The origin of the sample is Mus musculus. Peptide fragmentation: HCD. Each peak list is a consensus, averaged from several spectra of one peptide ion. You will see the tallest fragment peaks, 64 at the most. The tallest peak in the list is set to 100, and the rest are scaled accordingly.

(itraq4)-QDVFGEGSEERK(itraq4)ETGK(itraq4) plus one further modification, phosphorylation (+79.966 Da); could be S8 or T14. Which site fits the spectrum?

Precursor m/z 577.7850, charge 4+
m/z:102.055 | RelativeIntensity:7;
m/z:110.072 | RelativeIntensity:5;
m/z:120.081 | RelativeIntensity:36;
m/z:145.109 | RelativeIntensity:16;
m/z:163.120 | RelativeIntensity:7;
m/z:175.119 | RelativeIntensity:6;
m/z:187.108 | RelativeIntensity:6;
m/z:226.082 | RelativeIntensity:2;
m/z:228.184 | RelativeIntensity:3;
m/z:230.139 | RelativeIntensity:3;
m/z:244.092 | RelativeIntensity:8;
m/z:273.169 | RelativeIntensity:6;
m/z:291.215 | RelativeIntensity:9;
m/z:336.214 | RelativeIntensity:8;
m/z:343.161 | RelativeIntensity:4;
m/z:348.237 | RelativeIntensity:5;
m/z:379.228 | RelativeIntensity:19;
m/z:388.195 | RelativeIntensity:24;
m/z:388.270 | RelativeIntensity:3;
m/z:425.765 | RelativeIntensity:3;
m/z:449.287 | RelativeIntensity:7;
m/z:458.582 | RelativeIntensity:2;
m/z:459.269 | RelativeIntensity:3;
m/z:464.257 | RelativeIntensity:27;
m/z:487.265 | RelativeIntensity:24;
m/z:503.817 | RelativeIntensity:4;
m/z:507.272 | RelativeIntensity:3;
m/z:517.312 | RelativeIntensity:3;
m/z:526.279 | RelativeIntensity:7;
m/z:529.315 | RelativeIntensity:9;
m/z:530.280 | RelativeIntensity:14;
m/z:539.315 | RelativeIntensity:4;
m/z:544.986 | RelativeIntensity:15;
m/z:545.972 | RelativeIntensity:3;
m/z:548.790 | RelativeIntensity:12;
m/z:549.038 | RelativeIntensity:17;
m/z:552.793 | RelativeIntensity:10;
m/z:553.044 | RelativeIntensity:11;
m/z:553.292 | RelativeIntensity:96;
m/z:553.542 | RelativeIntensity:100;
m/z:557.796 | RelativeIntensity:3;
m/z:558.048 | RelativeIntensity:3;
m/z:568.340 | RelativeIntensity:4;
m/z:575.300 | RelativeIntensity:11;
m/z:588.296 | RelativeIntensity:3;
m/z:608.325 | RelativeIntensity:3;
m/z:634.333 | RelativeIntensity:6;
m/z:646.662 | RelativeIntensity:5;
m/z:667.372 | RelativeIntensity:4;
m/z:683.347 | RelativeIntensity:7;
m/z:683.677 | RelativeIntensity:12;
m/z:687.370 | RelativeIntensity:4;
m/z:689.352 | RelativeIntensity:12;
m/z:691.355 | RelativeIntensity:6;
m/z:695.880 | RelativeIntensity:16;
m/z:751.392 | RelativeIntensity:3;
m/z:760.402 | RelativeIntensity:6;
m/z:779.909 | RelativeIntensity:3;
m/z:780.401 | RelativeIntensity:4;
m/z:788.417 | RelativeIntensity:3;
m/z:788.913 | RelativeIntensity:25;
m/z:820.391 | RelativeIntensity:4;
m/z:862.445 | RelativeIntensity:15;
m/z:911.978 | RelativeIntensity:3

The modification is assigned to S8: (itraq4)-QDVFGEGS(ph)EERK(itraq4)ETGK(itraq4). y6+++ at 336.214, y7+++ at 379.228 and y3 at 449.287 can be matched with the modification on S8, but not with it on T14.

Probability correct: 0.99
Fragment ions:
E immonium 102.055
F immonium 120.081
intact tag 145.109
GEG-H2O internal 226.082
GEG internal 244.092
b1 273.169
y1 291.215
y6+++ 336.214
y2 348.237
y7+++ 379.228
b2 388.195
y5++ 425.765
y3 449.287
a3 459.269
b3 487.265
y6++ 503.817
prec-H3PO4++++ 553.292
prec-H3PO4++++ isotope 553.542
y7++ 568.340
b4 634.333
y9-H3PO4++ 667.372
b5 691.355
y10-H3PO4++ 695.880
y11-H3PO4++ 760.402
y12-H3PO4++ 788.913
b6 820.391
y13-H3PO4++ 862.445
y14-H3PO4++ 911.978